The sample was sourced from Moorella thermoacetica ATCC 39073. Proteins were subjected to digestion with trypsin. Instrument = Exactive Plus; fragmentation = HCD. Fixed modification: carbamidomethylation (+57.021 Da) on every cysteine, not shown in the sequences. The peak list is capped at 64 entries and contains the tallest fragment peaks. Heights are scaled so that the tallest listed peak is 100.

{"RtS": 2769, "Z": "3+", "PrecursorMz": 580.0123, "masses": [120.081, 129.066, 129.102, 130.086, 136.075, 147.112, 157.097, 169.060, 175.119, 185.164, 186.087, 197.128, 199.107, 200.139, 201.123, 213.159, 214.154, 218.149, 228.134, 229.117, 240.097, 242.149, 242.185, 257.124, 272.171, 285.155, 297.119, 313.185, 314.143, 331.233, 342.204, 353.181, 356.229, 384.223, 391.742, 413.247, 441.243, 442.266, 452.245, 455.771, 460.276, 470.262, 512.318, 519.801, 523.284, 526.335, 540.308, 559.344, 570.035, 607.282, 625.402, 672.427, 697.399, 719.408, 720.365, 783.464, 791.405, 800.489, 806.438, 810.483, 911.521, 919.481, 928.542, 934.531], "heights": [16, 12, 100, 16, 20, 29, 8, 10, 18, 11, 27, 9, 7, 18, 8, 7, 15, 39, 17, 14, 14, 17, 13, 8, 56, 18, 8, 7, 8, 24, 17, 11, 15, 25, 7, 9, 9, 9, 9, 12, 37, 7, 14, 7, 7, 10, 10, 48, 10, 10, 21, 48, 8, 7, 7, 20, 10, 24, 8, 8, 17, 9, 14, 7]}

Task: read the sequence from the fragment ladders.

Precursor record: m/z 580.0123 | charge 3+ | neutral mass 1737.015 Da.

y series, reading in from the C-terminus, initial value water plus a proton (19.018):
y1 147.112: +128.094 = K
y2 218.149: +71.037 = A
y3 331.233: +113.084 = L/I
y4 460.276: +129.043 = E
y5 559.344: +99.068 = V
y6 672.427: +113.083 = L/I
y7 800.489: +128.062 = Q
y8 928.542: +128.053 = Q
Interval from the last y ion to the full peptide (MH+): 809.48 = an unassigned stretch

The b series goes from the N-terminus, and its starting value is a proton (1.007):
b2 242.185: +241.178 = possibly K + L/I
b3 356.229: +114.044 = N
b5 526.335: +170.106 = possibly A + V, or G + L/I
b6 625.402: +99.067 = V
b8 810.483: +185.081 = possibly A + N, or G + Q

These singly charged ions give only part of the sequence: (241.178 Da)N(170.106 Da)V(185.081 Da)QQLVELAK. Any L could be I.

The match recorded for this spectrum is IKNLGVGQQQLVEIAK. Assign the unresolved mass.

The gap of 241.178 is IK, calculated 241.179.
The gap of 170.106 is LG, calculated 170.106.
The gap of 185.081 is GQ, calculated 185.080.
Whole peptide: calculated 1737.015 Da, measured 1737.015.

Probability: 0.99
Fragment annotation: 129.102 [y1-H2O], 130.086 [y1-NH3], 147.112 [y1], 157.097 [int GV], 185.164 [int LV-CO], 186.087 [int GQ], 200.139 [y2-H2O], 201.123 [y2-NH3], 213.159 [int LV], 214.154 [int QL-CO], 218.149 [y2], 228.134 [int NL], 229.117 [int VE], 242.149 [int QL], 242.185 [b2], 257.124 [int QQ], 285.155 [int NLG], 314.143 [int GQQ], 331.233 [y3], 342.204 [int LVE], 356.229 [b3], 384.223 [int NLGV], 391.742 [y7-H2O²⁺], 413.247 [int KNLG], 442.266 [y4-H2O], 455.771 [y8-H2O²⁺], 460.276 [y4], 470.262 [int QLVE], 519.801 [y9-H2O²⁺], 526.335 [b5], 559.344 [y5], 625.402 [b6], 672.427 [y6], 783.464 [y7-NH3], 800.489 [y7], 810.483 [b8], 911.521 [y8-NH3], 928.542 [y8]